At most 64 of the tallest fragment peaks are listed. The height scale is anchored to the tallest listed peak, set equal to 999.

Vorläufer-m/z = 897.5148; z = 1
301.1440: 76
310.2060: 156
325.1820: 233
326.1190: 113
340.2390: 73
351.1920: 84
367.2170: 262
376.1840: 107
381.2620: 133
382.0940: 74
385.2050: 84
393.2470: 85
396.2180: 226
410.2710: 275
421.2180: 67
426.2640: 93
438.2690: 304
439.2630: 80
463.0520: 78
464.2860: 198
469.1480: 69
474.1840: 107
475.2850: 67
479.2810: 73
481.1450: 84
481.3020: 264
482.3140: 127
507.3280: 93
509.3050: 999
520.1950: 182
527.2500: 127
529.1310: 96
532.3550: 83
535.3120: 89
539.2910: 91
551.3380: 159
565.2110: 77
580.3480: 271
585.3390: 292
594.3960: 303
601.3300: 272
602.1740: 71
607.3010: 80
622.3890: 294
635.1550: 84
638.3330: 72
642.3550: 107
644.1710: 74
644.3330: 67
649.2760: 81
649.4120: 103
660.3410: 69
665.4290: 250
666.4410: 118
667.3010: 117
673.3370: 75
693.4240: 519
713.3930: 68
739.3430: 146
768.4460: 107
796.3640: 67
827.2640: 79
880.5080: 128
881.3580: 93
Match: AIAGPVLAW [80%]; else ALQLPGLW [15%]
Measured neutral mass: 896.508 Da
What each peak is for the first candidate:
PVL internal 310.2060
AGPV internal 325.1820
b6 509.3050
y5 585.3390
a7 594.3960
b7 622.3890
y6 642.3550
a8 665.4290
a8 iso1 666.4410
b8 693.4240
y7 713.3930

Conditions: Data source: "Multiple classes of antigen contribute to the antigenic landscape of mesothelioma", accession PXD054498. Derived from Homo sapiens. Experimental condition: material: pleural effusion cells; clinical group: epithelioid malignant pleural mesothelioma; extract: HLA class I peptides (W6/32 immunoprecipitation). Take into account that no protease digestion was applied to these peptides. MS instrument: Bruker Daltonics timsTOF series.